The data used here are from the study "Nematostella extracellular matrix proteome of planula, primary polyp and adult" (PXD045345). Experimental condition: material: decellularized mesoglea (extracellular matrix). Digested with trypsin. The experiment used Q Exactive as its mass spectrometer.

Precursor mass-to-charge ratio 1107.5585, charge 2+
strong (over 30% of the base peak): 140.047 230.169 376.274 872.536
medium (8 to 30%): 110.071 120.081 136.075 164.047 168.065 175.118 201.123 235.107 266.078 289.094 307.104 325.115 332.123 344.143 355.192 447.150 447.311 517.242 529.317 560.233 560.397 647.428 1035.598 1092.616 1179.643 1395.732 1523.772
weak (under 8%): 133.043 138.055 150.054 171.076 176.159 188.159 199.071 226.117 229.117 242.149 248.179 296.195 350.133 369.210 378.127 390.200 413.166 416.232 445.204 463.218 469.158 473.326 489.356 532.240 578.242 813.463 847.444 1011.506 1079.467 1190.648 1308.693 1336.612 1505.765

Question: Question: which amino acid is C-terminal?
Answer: Lysine, written K.

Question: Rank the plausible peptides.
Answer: LDDFSIQSESGYPQSIAK(+229.16)
Certainty: very strong

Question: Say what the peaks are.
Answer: y1 (376.274); y2 (447.311); y3 (560.397); y4 (647.428); y6 (872.536); y7 (1035.598); y8 (1092.616); y9 (1179.643); y10 (1308.693); y11 (1395.732); y12 (1523.772); b2 (229.117); b3 (344.143); b5 (578.242); y12-H2O (1505.765); b5-H2O (560.233); a2 (201.123); internal PQ (226.117); internal FS (235.107); internal IQ (242.149); internal DFS-H2O (332.123); internal DFS (350.133); internal DDF (378.127); internal DFSI (463.218); imm. F (120.081); imm. Y (136.075); intact tag (230.169)

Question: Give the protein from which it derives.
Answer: Peptidase metallopeptidase domain-containing protein (NEMVEDRAFT_v1g83189, A7RJ22), residues 431 to 448.

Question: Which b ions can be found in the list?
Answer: b2, b3 and b5.

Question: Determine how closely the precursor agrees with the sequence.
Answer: Calculation gives m/z 1107.5600, hence an error of -1.4 ppm.

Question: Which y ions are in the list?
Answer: y1, y2, y3, y4, y6, y7, y8, y9, y10, y11 and y12.